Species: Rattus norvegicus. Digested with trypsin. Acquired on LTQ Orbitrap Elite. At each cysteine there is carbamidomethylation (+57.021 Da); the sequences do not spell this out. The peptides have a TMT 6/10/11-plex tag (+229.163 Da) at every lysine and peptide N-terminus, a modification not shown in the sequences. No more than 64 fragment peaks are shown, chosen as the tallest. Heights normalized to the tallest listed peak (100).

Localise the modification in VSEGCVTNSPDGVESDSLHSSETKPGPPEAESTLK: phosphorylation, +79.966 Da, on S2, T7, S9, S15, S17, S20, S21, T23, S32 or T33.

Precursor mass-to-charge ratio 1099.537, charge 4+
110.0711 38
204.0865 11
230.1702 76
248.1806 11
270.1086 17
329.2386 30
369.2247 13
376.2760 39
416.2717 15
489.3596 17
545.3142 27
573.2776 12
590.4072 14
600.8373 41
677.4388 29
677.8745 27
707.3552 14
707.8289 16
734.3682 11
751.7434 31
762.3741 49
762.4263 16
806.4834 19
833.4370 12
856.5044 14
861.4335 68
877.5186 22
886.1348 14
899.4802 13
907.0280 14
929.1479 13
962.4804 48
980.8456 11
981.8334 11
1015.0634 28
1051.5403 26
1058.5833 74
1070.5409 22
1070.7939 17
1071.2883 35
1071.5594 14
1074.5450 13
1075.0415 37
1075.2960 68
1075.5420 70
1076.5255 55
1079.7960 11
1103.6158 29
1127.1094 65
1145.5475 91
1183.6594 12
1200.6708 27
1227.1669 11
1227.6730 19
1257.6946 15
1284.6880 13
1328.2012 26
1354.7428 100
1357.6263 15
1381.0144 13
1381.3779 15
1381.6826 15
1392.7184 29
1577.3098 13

It is S9, and not T7, that fits b7 at 962.4804 and b8 at 1076.5255. S9, not S15, is consistent with y26+++ at 1051.5403, y21++ at 1328.2012 and y22++ at 1392.7184. S9, not S2, is consistent with b6 at 861.4335, b7 at 962.4804 and b8 at 1076.5255. Answer: S9 (VSEGCVTNS[Phospho]PDGVESDSLHSSETKPGPPEAESTLK).

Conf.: near certain
Fragment annotation: 110.0711 immonium H | 230.1702 cleaved tag | 270.1086 internal PDG | 329.2386 b1 | 376.2760 y1 | 416.2717 b2 | 489.3596 y2 | 545.3142 b3 | 590.4072 y3 | 600.8373 y9++ | 677.4388 y4 | 677.8745 y11++ | 751.7434 y17+++ | 806.4834 y5 | 833.4370 a6 | 856.5044 y12++ | 861.4335 b6 | 877.5186 y6 | 907.0280 y13++ | 962.4804 b7 | 980.8456 y24+++ | 1015.0634 y15++ | 1051.5403 y26+++ | 1058.5833 y16++ | 1075.0415 precursor-H3PO4++++ | 1075.2960 precursor-H3PO4++++ iso1 | 1075.5420 precursor-H3PO4++++ iso2 | 1076.5255 b8 | 1103.6158 y8 | 1127.1094 y17++ | 1145.5475 b9-H3PO4 | 1183.6594 y18++ | 1200.6708 y9 | 1227.1669 y19++ | 1227.6730 y19++ iso1 | 1257.6946 y10 | 1284.6880 y20++ | 1328.2012 y21++ | 1354.7428 y11 | 1357.6263 b11-H3PO4 | 1392.7184 y22++